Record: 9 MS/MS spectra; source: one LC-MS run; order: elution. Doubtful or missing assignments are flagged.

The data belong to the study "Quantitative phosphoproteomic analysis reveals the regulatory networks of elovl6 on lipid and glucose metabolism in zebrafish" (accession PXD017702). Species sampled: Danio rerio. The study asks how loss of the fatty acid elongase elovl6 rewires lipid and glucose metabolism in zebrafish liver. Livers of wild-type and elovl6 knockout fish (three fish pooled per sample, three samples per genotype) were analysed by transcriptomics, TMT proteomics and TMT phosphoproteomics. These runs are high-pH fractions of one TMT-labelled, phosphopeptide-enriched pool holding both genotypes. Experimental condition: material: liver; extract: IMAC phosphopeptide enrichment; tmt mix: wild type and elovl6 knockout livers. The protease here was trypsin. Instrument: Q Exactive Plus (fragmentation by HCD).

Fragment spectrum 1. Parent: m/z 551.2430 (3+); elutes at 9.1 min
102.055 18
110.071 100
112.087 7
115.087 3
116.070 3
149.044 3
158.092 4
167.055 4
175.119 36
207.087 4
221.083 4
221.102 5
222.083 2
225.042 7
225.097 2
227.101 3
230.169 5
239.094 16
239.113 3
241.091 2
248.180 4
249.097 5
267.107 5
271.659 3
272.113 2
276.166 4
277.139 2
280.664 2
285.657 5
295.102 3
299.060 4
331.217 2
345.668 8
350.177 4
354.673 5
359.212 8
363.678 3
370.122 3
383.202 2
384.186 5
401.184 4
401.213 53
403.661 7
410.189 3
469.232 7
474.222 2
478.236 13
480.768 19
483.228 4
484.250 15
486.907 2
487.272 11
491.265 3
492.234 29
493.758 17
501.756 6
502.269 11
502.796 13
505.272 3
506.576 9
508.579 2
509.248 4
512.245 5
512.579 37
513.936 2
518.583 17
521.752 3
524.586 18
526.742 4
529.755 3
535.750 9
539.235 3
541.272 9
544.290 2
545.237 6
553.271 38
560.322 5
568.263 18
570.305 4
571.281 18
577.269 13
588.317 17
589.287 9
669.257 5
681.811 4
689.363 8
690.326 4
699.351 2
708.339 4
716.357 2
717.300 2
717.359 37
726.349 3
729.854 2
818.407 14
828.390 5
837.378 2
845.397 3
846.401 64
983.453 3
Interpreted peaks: y1 +R = 175.119, y3 +PE = 401.213, y5 +ST(ph) = 669.257, y6++ +H = 403.661, b1 +(tmt)-E = 359.212, b2 +Q = 487.272, b3 +T = 588.317, b4 +E = 717.359, b5 +E = 846.401, b6 +H = 983.453, b6++ = 492.234, b7++ +S = 535.750, y1-NH3 = 158.092, y3-H2O = 383.202, y3-NH3 = 384.186, y4-H3PO4 = 484.250, y6-H3PO4 = 708.339, y6-H3PO4++ = 354.673, y7-H3PO4 = 837.378, b3-H2O = 570.305, b4-H2O = 699.351, b5-H2O = 828.390, b6-H2O++ = 483.228, b7-H2O++ = 526.742, b8-H3PO4++ = 577.269, a1 = 331.217, a3 = 560.322, a4 = 689.363, a5 = 818.407, precursor-H3PO4+++ = 518.583, precursor-H2O+++ = 545.237, internal HS-H2O = 207.087, internal HS = 225.097, internal PE = 227.101, internal EH-CO = 239.113, internal EH-H2O = 249.097, internal EH = 267.107, immonium E = 102.055, immonium H = 110.071, immonium R-NH3 = 112.087, cleaved tag = 230.169
Sequence: (tmt)-EQTEEHST(ph)PER, fairly confident; else (tmt)-EQTEEHS(ph)TPER, doubtful
These differ only in where the modification sits.

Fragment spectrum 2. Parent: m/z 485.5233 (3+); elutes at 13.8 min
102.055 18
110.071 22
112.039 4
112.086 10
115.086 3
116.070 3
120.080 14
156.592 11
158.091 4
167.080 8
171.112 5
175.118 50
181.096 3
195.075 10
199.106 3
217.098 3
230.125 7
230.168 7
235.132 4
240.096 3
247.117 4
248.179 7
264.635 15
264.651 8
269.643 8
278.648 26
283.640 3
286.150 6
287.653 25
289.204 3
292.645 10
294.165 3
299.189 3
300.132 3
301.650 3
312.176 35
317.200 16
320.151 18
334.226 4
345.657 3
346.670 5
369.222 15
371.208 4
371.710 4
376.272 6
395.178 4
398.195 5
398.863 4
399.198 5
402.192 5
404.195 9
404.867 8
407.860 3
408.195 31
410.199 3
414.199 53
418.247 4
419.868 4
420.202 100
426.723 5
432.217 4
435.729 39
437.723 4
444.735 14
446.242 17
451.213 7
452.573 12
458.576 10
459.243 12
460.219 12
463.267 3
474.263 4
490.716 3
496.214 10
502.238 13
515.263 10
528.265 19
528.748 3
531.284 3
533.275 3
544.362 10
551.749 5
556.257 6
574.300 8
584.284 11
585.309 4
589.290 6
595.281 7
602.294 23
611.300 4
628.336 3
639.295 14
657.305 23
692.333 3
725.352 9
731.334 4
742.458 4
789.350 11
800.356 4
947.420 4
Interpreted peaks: y1 +R = 175.118, y2 +H = 312.176, y2++ = 156.592, y3 +F = 459.243, y3++ = 230.125, b1 +(tmt)-S = 317.200, b2 +E = 446.242, b3 +S = 533.275, y1-NH3 = 158.091, y2-H2O = 294.165, y4-H3PO4 = 528.265, y4-H3PO4++ = 264.635, y5-H3PO4 = 657.305, b3-H2O = 515.263, b4-H3PO4 = 602.294, b5-H3PO4 = 731.334, a1 = 289.204, a2 = 418.247, immonium E = 102.055, immonium H = 110.071, immonium R-NH3 = 112.086, immonium F = 120.080, cleaved tag = 230.168
Sequence: (tmt)-SESS(ph)ES(ph)FHR, fairly confident; else (tmt)-SES(ph)SES(ph)FHR, doubtful
These differ only in where the modification sits.

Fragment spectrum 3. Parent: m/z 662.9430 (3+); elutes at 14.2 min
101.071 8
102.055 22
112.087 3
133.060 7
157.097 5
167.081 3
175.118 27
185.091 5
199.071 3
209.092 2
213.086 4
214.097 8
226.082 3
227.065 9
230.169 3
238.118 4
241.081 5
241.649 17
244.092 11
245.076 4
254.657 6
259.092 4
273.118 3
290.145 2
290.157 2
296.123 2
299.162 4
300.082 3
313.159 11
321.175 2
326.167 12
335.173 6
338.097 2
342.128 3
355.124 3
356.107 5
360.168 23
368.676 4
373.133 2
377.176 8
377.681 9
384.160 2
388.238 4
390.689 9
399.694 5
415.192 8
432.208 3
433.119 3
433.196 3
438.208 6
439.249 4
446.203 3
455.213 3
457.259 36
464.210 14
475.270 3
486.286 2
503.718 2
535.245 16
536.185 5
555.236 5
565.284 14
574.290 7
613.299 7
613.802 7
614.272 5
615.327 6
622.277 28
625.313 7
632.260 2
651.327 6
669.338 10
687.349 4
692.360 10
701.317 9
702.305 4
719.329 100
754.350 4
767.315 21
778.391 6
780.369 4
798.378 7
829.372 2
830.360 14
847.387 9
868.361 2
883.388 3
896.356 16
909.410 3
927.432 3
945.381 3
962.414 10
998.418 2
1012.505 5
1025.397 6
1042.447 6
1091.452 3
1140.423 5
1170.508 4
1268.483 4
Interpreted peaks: y1 +R = 175.118, y2 +D = 290.145, y3 +S = 377.176, y4 +S = 464.210, y5 +A = 535.245, y6 +S = 622.277, y7 +P = 719.329, y7++ = 360.168, y8 +Q = 847.387, y9 +D = 962.414, y10 +E = 1091.452, b2 +(tmt)-GT = 388.238, b3 +S(ph) = 555.236, b5 +PD = 767.315, b6 +E = 896.356, b7 +E = 1025.397, b8 +D = 1140.423, b9 +Q = 1268.483, y2-NH3 = 273.118, y7-H2O = 701.317, y7-NH3 = 702.305, y8-H2O = 829.372, y8-NH3 = 830.360, y8-H2O++ = 415.192, y9-NH3 = 945.381, b3-H3PO4 = 457.259, b5-H3PO4 = 669.338, b6-H3PO4 = 798.378, b8-H3PO4 = 1042.447, b9-H3PO4 = 1170.508, a6 = 868.361, internal PS-CO = 157.097, internal PS-H2O = 167.081, internal PS = 185.091, internal PD = 213.086, internal DE-H2O = 227.065, internal EE-H2O = 241.081, internal DQ = 244.092, internal DE = 245.076, internal EE = 259.092, internal PDE = 342.128, internal EDQ-H2O = 355.124, internal EDQ = 373.133, immonium Q = 101.071, immonium E = 102.055, immonium R-NH3 = 112.087, cleaved tag = 230.169
Sequence: (tmt)-GTS(ph)PDEEDQPSASSDR, confident

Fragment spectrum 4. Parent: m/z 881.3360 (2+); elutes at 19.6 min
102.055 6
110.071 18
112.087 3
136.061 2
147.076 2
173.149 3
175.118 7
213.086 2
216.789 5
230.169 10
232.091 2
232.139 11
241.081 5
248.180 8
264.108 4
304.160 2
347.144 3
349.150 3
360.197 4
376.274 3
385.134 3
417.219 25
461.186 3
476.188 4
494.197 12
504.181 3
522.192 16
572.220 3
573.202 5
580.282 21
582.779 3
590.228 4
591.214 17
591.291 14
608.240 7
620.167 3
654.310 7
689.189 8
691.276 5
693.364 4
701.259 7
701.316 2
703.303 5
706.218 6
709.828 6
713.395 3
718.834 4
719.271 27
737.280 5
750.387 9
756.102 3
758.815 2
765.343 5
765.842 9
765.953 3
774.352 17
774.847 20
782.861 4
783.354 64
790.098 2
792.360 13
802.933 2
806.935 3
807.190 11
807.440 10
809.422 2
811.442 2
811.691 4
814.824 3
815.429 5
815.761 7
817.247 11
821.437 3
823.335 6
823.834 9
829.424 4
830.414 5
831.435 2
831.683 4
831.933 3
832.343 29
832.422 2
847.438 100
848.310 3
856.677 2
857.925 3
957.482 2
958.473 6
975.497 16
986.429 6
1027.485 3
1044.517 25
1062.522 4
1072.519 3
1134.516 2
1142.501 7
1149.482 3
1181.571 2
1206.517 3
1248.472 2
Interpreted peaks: y1 +R = 175.118, y2 +G = 232.139, y3 +Q = 360.197, y4 +G = 417.219, y5 +Y = 580.282, y6 +L = 693.364, y7 +G = 750.387, y8 +P = 847.438, y9 +Q = 975.497, y10 +S(ph) = 1142.501, b5 = 620.167, y8-NH3 = 830.414, y9-NH3 = 958.473, y10-H3PO4 = 1044.517, y11-H3PO4 = 1181.571, y11-H3PO4++ = 591.291, y13-H3PO4++ = 703.303, b2-H2O = 241.081, b4-H3PO4 = 385.134, b5-H3PO4 = 522.192, b6-H3PO4 = 689.189, b7-H3PO4 = 817.247, a1 = 102.055, precursor-H3PO4++ = 832.343, internal YGQ = 349.150, immonium H = 110.071, immonium R-NH3 = 112.087
Sequence: (ac)-SES(ph)GHS(ph)QPGLYGQGR, leaning; else (ac)-S(ph)ESGHS(ph)QPGLYGQGR, doubtful
These differ only in where the modification sits.

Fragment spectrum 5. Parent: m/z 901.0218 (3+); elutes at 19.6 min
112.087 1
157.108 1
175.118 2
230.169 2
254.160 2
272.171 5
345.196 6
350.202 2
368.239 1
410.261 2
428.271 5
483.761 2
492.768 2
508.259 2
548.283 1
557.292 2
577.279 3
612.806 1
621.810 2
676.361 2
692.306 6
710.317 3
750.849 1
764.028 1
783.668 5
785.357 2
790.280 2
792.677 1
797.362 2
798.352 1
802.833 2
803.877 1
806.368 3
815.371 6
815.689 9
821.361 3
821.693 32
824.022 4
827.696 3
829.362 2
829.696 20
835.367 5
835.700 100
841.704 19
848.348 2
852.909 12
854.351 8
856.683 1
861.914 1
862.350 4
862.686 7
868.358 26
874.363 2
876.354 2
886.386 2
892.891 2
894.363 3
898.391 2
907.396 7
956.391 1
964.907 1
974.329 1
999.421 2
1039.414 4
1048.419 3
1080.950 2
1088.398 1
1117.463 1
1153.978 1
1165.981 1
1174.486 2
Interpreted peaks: y1 +R = 175.118, y2 +P = 272.171, y3 +R = 428.271, y5++ +RD = 350.202, y8++ +VGE = 492.768, y9++ +E = 557.292, y10++ +E = 621.810, y12++ +EE = 750.849, y13++ +E = 815.371, y15++ +S(ph)D = 956.391, b1 +(tmt)-D = 345.196, b2 +Y = 508.259, b4 +S(ph)D = 790.280, y1-H2O = 157.108, y2-H2O = 254.160, y3-H2O = 410.261, y8-H2O++ = 483.761, y9-H2O++ = 548.283, y10-H2O++ = 612.806, y13-H2O++ = 806.368, y15-H3PO4++ = 907.396, y16-H3PO4++ = 964.907, y17-H3PO4++ = 1048.419, b3-H3PO4 = 577.279, b4-H3PO4 = 692.306, b6-H3PO4 = 974.329, b16-H3PO4++ = 1088.398, precursor-H3PO4+++ = 868.358, immonium R-NH3 = 112.087, cleaved tag = 230.169
Sequence: (tmt)-DYS(ph)DS(ph)DEEEEEVGERDRPR, confident

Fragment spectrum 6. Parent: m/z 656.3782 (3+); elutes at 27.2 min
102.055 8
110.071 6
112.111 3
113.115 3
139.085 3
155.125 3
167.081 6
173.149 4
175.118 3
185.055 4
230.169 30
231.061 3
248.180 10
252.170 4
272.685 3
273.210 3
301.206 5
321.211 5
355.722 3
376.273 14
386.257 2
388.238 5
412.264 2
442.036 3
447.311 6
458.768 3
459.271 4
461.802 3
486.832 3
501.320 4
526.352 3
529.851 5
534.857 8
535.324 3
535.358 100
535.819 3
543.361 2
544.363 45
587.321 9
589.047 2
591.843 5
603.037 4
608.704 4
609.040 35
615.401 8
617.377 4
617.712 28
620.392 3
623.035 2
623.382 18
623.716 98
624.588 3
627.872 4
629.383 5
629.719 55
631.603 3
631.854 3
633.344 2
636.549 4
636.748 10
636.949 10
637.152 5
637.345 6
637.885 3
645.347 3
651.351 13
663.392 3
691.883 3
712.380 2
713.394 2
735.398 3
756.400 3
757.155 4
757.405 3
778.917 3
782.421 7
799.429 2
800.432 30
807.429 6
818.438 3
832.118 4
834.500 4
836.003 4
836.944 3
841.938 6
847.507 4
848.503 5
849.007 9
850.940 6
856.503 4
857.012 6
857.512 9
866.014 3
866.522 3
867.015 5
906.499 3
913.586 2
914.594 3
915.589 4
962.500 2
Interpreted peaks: y1 +K(tmt) = 376.273, y2 +A = 447.311, y3 +P = 544.363, y3++ = 272.685, y4 +A = 615.401, y5++ +K(tmt) = 486.832, y6++ +P = 535.358, b1 +(tmt)-A = 301.206, b2 +S = 388.238, b3 +L = 501.320, b9++ = 712.380, y3-H2O = 526.352, y8-H3PO4++ = 620.392, b5-H2O = 713.394, b6-H3PO4 = 800.432, b8-H3PO4++ = 627.872, b9-H3PO4++ = 663.392, a1 = 273.210, precursor-H3PO4+++ = 623.716, immonium E = 102.055, cleaved tag = 230.169
Sequence: (tmt)-ASLETS(ph)PK(tmt)APAK(tmt), leaning; else (tmt)-ASLET(ph)SPK(tmt)APAK(tmt), doubtful
These differ only in where the modification sits.

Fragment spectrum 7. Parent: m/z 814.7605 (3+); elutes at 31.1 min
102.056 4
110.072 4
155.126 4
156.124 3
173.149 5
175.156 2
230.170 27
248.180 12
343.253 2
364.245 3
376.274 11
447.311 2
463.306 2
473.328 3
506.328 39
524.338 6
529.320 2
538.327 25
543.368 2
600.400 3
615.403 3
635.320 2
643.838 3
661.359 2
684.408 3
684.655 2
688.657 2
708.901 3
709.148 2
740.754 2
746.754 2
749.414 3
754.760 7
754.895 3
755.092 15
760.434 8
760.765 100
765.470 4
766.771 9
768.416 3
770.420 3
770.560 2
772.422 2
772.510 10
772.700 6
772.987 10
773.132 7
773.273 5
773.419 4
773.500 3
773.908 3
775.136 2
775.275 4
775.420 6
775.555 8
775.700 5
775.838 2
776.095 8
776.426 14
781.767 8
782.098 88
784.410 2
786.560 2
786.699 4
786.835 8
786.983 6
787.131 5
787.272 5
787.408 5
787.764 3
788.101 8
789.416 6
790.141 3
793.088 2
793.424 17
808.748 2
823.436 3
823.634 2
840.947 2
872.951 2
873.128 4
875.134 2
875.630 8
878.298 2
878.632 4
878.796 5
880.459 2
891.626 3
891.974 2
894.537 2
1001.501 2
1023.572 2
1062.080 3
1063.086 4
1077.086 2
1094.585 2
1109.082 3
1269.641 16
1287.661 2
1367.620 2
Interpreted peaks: y1 +K(tmt) = 376.274, y2 +S = 463.306, y5 +PVL = 772.510, y7++ +M(ox)R = 538.327, y9++ +MD = 661.359, b1 +(tmt)-L = 343.253, b3 +TR = 600.400, b9 = 1367.620, y7-CH4SO++ = 506.328, y7-H2O++ = 529.320, y13-H3PO4++ = 872.951, b6-H3PO4 = 894.537, b7-H3PO4 = 1023.572, b9-H3PO4 = 1269.641, b9-H3PO4++ = 635.320, precursor-H3PO4+++ = 782.098, precursor-CH4SO+++ = 793.424, precursor-H2O+++ = 808.748, immonium E = 102.056, cleaved tag = 230.170
Sequence: (tmt)-LTRPQS(ph)EMDM(ox)RPVLSK(tmt), fairly confident

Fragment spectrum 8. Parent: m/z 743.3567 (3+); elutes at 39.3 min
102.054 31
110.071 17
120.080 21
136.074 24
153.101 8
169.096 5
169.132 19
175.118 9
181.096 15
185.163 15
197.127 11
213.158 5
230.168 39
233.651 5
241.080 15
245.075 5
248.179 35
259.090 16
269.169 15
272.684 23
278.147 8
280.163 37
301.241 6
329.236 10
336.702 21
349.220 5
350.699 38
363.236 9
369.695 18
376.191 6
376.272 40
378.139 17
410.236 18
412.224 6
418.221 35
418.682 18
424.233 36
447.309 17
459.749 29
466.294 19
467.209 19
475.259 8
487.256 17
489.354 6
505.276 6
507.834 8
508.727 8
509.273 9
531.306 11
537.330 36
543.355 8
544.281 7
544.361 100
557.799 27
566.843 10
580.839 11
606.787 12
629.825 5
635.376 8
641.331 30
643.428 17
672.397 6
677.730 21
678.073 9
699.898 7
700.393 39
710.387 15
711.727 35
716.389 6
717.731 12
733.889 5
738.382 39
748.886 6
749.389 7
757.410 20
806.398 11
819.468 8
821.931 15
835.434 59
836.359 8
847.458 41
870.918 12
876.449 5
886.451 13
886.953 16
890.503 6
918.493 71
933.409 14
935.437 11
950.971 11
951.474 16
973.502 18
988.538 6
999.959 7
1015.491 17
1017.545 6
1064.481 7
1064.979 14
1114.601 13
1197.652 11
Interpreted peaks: y1 +R = 175.118, y4 +GGS = 376.191, y5 +V = 475.259, y8 +PPS(ph) = 836.359, y8++ = 418.682, y9 +P = 933.409, y9++ = 467.209, b1 +(tmt)-V = 329.236, b2 +H = 466.294, b2++ = 233.651, b3 +A = 537.330, b3++ = 269.169, b4 +Y = 700.393, b4++ = 350.699, b5 +F = 847.458, b5++ = 424.233, b6 +A = 918.493, b6++ = 459.749, y6-H3PO4 = 544.281, y7-H3PO4 = 641.331, y8-H3PO4 = 738.382, y8-H3PO4++ = 369.695, y9-H3PO4 = 835.434, y9-H3PO4++ = 418.221, y10-H3PO4++ = 508.727, y12-H3PO4++ = 606.787, b9-H3PO4 = 1197.652, a1 = 301.241, a4 = 672.397, a5 = 819.468, a6 = 890.503, internal AP = 169.096, internal PV-CO = 169.132, internal PV = 197.127, internal PVT(ph) = 378.139, immonium H = 110.071, immonium F = 120.080, immonium Y = 136.074, cleaved tag = 230.168
Sequence: (tmt)-VHAYFAPVT(ph)PPPS(ph)VGGSR, confident

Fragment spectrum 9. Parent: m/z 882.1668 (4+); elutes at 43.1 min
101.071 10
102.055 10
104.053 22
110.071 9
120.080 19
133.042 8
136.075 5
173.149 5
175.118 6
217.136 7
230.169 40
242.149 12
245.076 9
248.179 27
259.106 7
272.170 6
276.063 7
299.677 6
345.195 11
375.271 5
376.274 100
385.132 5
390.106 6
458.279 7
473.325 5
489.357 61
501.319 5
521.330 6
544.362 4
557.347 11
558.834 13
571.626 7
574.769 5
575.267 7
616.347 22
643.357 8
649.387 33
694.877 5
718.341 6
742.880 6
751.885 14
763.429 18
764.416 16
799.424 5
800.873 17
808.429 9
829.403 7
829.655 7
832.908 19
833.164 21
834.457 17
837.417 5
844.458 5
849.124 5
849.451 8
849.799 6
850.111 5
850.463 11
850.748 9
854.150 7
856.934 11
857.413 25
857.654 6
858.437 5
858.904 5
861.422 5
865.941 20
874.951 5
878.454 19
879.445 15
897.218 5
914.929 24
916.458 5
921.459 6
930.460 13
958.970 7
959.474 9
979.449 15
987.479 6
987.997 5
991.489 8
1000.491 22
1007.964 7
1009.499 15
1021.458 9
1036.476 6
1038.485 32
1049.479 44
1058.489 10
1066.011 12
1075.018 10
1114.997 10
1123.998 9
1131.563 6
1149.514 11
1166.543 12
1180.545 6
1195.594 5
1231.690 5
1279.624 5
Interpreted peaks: y1 +K(tmt) = 376.274, y2 +L = 489.357, y3 +C(cam) = 649.387, y4 +N = 763.429, y5 +D = 878.454, y6 +C(cam) = 1038.485, y7 +Q = 1166.543, y8 +L = 1279.624, b1 +(tmt)-D = 345.195, b2 +L = 458.279, b3 +V = 557.347, b5++ +SK(tmt) = 501.319, b6++ +D = 558.834, b7 +D = 1231.690, b7++ = 616.347, b10++ +S(ph)SD = 800.873, b11++ +L = 857.413, b12++ +D = 914.929, b13++ +E = 979.449, b14++ +G = 1007.964, b15++ +T = 1058.489, b16++ +M = 1123.998, b17++ +L = 1180.545, y5-NH3 = 861.422, y6-NH3 = 1021.458, y7-NH3 = 1149.514, y7-H2O++ = 574.769, y7-NH3++ = 575.267, b10-H3PO4++ = 751.885, b11-H3PO4++ = 808.429, b12-H3PO4++ = 865.941, b13-H3PO4++ = 930.460, b14-H3PO4++ = 958.970, b15-H3PO4++ = 1009.499, b15-H2O++ = 1049.479, b16-H3PO4++ = 1075.018, b16-H2O++ = 1114.997, b17-H3PO4++ = 1131.563, b18-H3PO4++ = 1195.594, internal LQ = 242.149, internal DE = 245.076, internal C(cam)D = 276.063, internal C(cam)DN = 390.106, internal VSK(tmt) = 544.362, immonium Q = 101.071, immonium E = 102.055, immonium M = 104.053, immonium C(cam) = 133.042, cleaved tag = 230.169, b14-H3PO4++ isotope = 959.474
Sequence: (tmt)-DLVSK(tmt)DDS(ph)SDLDEGTMLQC(cam)DNC(cam)LK(tmt), tentative; else (tmt)-DLVSK(tmt)DDSS(ph)DLDEGTMLQC(cam)DNC(cam)LK(tmt), tentative
These differ only in where the modification sits.